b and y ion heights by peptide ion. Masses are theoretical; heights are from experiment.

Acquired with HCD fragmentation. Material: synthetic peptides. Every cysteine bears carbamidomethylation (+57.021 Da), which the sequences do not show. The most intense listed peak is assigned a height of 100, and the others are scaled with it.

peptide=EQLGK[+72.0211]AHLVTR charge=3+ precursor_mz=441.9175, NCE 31
> peak 175.119 15 (y1)
> peak 244.663 1 (y4²⁺)
> peak 258.108 10 (b2)
> peak 276.167 8 (y2)
> peak 313.193 12 (y5²⁺)
> peak 348.711 20 (y6²⁺)
> peak 350.187 1 (b6²⁺)
> peak 371.193 1 (b3)
> peak 375.235 17 (y3)
> peak 448.769 18 (y7²⁺)
> peak 477.280 100 (y8²⁺)
> peak 488.319 21 (y4)
> peak 533.822 46 (y9²⁺)
> peak 575.317 1 (b10²⁺)
> peak 625.378 20 (y5)
> peak 696.415 19 (y6)
> peak 896.531 1 (y7)
> peak 953.553 2 (y8)

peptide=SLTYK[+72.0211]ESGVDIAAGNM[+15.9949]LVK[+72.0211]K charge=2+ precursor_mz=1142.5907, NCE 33
> peak 147.113 12 (y1)
> peak 201.123 42 (b2)
> peak 302.171 71 (b3)
> peak 347.229 100 (y2)
> peak 446.297 37 (y3)
> peak 465.234 41 (b4)
> peak 559.381 16 (y4)
> peak 665.350 25 (b5)
> peak 794.393 10 (b6)
> peak 877.481 38 (y7)
> peak 948.518 64 (y8)
> peak 1019.555 69 (y9)
> peak 1132.639 22 (y10)
> peak 1247.666 50 (y11)
> peak 1346.735 11 (y12)
> peak 1403.756 20 (y13)
> peak 1490.788 49 (y14)
> peak 1619.831 23 (y15)

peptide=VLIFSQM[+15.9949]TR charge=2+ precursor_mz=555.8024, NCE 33
> peak 175.119 16 (y1)
> peak 213.160 97 (b2)
> peak 276.167 3 (y2)
> peak 326.244 11 (b3)
> peak 393.184 5 (y6²⁺)
> peak 423.202 4 (y3)
> peak 551.261 12 (y4)
> peak 638.293 69 (y5)
> peak 785.361 100 (y6)
> peak 835.438 28 (b7)
> peak 898.445 60 (y7)
> peak 1011.529 7 (y8)

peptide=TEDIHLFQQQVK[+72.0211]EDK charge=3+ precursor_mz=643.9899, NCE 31
> peak 147.113 45 (y1)
> peak 231.098 86 (b2)
> peak 262.140 84 (y2)
> peak 298.637 6 (b5²⁺)
> peak 345.687 7 (y5²⁺)
> peak 346.124 17 (b3)
> peak 355.179 23 (b6²⁺)
> peak 391.182 42 (y3)
> peak 409.716 4 (y6²⁺)
> peak 459.209 4 (b4)
> peak 492.743 30 (b8²⁺)
> peak 556.772 8 (b9²⁺)
> peak 591.298 100 (y4)
> peak 596.267 29 (b5)
> peak 690.367 84 (y5)
> peak 709.352 32 (b6)
> peak 736.381 24 (y11²⁺)
> peak 792.923 12 (y12²⁺)
> peak 818.425 67 (y6)
> peak 850.436 48 (y13²⁺)
> peak 856.420 46 (b7)
> peak 892.429 11 (b14²⁺)
> peak 914.957 16 (y14²⁺)
> peak 946.484 31 (y7)
> peak 984.479 32 (b8)
> peak 1112.537 8 (b9)
> peak 1221.611 42 (y9)
> peak 1240.596 3 (b10)
> peak 1334.695 11 (y10)
> peak 1339.664 2 (b11)

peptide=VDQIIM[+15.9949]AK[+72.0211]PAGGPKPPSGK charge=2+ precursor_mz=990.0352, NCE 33
> peak 147.113 1 (y1)
> peak 204.134 2 (y2)
> peak 215.103 7 (b2)
> peak 291.166 3 (y3)
> peak 343.161 61 (b3)
> peak 388.219 9 (y4)
> peak 456.245 26 (b4)
> peak 485.272 68 (y5)
> peak 496.780 2 (y11²⁺)
> peak 569.329 6 (b5)
> peak 613.367 2 (y6)
> peak 632.356 2 (y13²⁺)
> peak 705.874 3 (y14²⁺)
> peak 710.420 6 (y7)
> peak 716.365 4 (b6)
> peak 762.416 2 (y15²⁺)
> peak 767.441 6 (y8)
> peak 787.402 5 (b7)
> peak 824.462 12 (y9)
> peak 895.500 5 (y10)
> peak 987.518 3 (b8)
> peak 992.552 100 (y11)
> peak 1192.668 19 (y12)
> peak 1263.706 19 (y13)
> peak 1410.741 9 (y14)
> peak 1523.825 5 (y15)

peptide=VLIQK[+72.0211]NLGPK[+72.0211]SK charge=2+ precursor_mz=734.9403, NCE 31
> peak 147.113 21 (y1)
> peak 213.160 96 (b2)
> peak 234.145 30 (y2)
> peak 326.244 11 (b3)
> peak 351.213 3 (y6²⁺)
> peak 408.235 1 (y7²⁺)
> peak 434.261 5 (y3)
> peak 454.302 1 (b4)
> peak 531.314 31 (y4)
> peak 572.322 10 (y9²⁺)
> peak 588.335 100 (y5)
> peak 628.864 8 (y10²⁺)
> peak 654.419 5 (b5)
> peak 701.419 20 (y6)
> peak 768.461 6 (b6)
> peak 815.462 48 (y7)
> peak 881.545 2 (b7)
> peak 938.567 1 (b8)
> peak 1015.578 46 (y8)
> peak 1143.637 32 (y9)
> peak 1256.721 17 (y10)
> peak 1369.805 3 (y11)